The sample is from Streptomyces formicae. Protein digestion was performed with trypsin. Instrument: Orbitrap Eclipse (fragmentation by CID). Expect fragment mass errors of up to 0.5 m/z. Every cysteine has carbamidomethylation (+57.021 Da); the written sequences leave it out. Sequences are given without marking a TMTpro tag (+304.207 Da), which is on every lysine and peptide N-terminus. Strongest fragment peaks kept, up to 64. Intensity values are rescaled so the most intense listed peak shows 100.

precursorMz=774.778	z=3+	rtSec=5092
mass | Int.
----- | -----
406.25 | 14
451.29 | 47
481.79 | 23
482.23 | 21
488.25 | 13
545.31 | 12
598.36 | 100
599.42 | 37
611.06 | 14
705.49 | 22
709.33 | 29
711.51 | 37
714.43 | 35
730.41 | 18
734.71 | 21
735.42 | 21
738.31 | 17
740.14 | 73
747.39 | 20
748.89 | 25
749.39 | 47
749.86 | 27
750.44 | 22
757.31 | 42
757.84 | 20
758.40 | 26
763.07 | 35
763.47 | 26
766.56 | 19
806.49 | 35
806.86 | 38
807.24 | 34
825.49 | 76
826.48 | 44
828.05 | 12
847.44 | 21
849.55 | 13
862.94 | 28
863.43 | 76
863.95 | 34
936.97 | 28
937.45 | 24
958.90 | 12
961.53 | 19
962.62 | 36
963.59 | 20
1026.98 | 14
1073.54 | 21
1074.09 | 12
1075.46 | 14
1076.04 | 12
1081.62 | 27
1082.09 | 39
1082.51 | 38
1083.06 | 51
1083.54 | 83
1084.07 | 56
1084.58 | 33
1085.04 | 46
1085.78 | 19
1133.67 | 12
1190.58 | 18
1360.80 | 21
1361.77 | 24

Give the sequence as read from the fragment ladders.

A precursor at m/z 774.778 with charge 3+ means a neutral mass of 2321.312 Da.

Reading from the C-terminal end, the y series starts at water plus a proton (19.018):
y1 451.29: +432.27 = K(+304.21)
y2 598.36: +147.07 = F
y3 711.51: +113.15 = L/I
y4 825.49: +113.98 = N
y5 962.62: +137.13 = H
y ion 1361.77: +399.15 = a gap of unknown composition
What remains between the final y ion and the whole peptide (MH+)? 960.55 = a gap of unknown composition

b series from the N-terminal end, starting value H+ (1.007):
b1 406.25: +405.24 = T with the terminal +304.21
b3 705.49: +299.24 = possibly L/I + W (order not shown)
b5 847.44: +141.95 = perhaps A + A
b6 961.53: +114.09 = N
b8 1190.58: +229.05 = possibly D + N, or Q + T (order not shown)
b10 1360.80: +170.22 = possibly A + V, or G + L/I (order not shown)

So far the sequence reads T<299.24><141.95>N<229.05><170.22>HNLFK, with masses in place of the unread parts. L is written for L/I.

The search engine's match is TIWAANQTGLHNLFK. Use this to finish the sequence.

299.24 = IW (calculated 299.163)
141.95 = AA (calculated 142.074)
229.05 = QT (calculated 229.106)
170.22 = GL (calculated 170.106)
Peptide mass: 2321.314 Da (calculated).

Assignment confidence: 0.99
Labelled peaks:
b1: 406.25
y1: 451.29
b7++: 545.31
y2: 598.36
y2 13C: 599.42
b3: 705.49
y3: 711.51
y10++: 738.31
b11++: 749.39
b12++: 806.86
y4: 825.49
y4 13C: 826.48
b5: 847.44
b13++: 863.43
b14++: 936.97
y14++: 958.90
b6: 961.53
y5: 962.62
y5 13C: 963.59
b8: 1190.58
b10: 1360.80
y9: 1361.77